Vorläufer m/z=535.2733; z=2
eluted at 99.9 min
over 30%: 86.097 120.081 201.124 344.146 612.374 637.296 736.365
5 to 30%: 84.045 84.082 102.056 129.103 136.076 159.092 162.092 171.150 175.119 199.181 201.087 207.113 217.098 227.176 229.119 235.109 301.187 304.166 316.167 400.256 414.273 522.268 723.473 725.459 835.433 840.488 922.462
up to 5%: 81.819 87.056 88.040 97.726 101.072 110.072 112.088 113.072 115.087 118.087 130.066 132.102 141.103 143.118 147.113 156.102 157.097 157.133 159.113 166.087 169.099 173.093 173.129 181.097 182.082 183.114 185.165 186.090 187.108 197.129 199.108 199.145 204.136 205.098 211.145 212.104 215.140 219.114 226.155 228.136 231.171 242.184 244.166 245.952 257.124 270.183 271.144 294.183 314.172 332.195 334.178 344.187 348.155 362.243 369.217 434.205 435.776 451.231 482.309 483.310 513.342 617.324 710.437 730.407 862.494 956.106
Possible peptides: {"FSVVDAFER": "confident"}
Formula: C49H72N12O15 | Share of listed intensity explained: 39% | Cleavages seen: 8 of 8 | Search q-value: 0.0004 | Protein match: Eukaryotic translation initiation factor 3 subunit F (NEMVEDRAFT_v1g230299, A7SIV6) | Residues: 16-24 | Measured neutral mass: 1068.532 Da | Cleavage: one end was not made by the enzyme
Peak annotations: 175.119 = y1; 304.166 = y2; 451.231 = y3; 522.268 = y4; 637.296 = y5; 736.365 = y6; 835.433 = y7; 922.462 = y8; 235.109 = b2; 334.178 = b3; 434.205 = y3-17; 217.098 = b2-18; 316.167 = b3-18; 207.113 = a2; 314.172 = VVD internal; 348.155 = AFE internal; 84.045 = Imm-E-18; 88.040 = Imm-D; 102.056 = Imm-E; 112.088 = Imm-R-17; 120.081 = Imm-F

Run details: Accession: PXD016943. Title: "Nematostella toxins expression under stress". The sample analysed here came from Nematostella vectensis. The study asks how abiotic stress affects venom (toxin) production in the sea anemone Nematostella vectensis from populations along a latitudinal cline. For proteomics, female polyps from a Massachusetts and a North Carolina population were exposed to a combined stress (heat, salinity, UV) or kept at control conditions, and their proteomes were compared by label-free quantification, with control and stress samples run in pairs and technical triplicates. Sample conditions: material: whole polyps (3 females pooled); strain: North Carolina population; treatment: control (20 °C, normal conditions). Digest: trypsin. Note that the data were acquired on Q Exactive with HCD fragmentation.